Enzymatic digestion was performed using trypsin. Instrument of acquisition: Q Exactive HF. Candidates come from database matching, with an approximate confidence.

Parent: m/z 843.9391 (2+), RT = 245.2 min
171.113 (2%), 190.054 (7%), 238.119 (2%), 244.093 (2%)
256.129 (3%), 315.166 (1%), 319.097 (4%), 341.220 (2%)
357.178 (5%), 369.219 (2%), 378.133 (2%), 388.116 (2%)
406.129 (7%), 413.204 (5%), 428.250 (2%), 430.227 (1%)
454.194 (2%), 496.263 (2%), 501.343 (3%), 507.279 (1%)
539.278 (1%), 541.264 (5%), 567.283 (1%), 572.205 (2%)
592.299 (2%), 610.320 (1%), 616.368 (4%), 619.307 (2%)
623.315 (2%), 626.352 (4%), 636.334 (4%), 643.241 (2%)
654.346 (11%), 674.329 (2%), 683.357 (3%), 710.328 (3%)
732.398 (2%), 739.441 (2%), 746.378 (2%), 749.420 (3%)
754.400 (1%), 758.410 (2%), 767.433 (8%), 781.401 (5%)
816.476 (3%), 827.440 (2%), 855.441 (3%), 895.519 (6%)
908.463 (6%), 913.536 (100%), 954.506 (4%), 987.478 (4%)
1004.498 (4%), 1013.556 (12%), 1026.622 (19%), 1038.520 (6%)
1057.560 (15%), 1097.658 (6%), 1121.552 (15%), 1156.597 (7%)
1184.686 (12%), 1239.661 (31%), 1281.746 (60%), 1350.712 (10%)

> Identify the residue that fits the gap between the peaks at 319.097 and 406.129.
For a gap of 87.032, the match is serine (S), with residue mass 87.032.

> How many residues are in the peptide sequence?
It has 15 residues.

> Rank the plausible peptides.
(+42.01)-M(+15.99)ESPSALPSLDQLLK
How sure: 0.99
Not ruled out: none found

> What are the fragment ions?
{"b1": 190.054, "internal-PSA-H2O": 238.119, "internal-DQ": 244.093, "internal-PSA": 256.129, "b2": 319.097, "internal-LDQ": 357.178, "a3": 378.133, "b3-H2O": 388.116, "b3": 406.129, "internal-PSLD": 413.204, "y4": 501.343, "internal-PSLDQ": 541.264, "b5-H2O": 572.205, "y5": 616.368, "b6-H2O": 643.241, "internal-PSLDQL": 654.346, "y14++": 749.420, "y7": 816.476, "y8-H2O": 895.519, "y8": 913.536, "y9": 1026.622, "y10": 1097.658, "y11": 1184.686, "y12": 1281.746}

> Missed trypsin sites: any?
No missed cleavages.

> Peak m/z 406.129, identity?
That's b3 at m/z 406.129, in other words the first 3 residues (MES), charge 1+.

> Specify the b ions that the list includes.
b1, b2 and b3.

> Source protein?
Sedoheptulose-1,7 bisphosphatase, putative (BN1205_061570, B9PW60, Toxoplasma gondii), residues 1 to 15.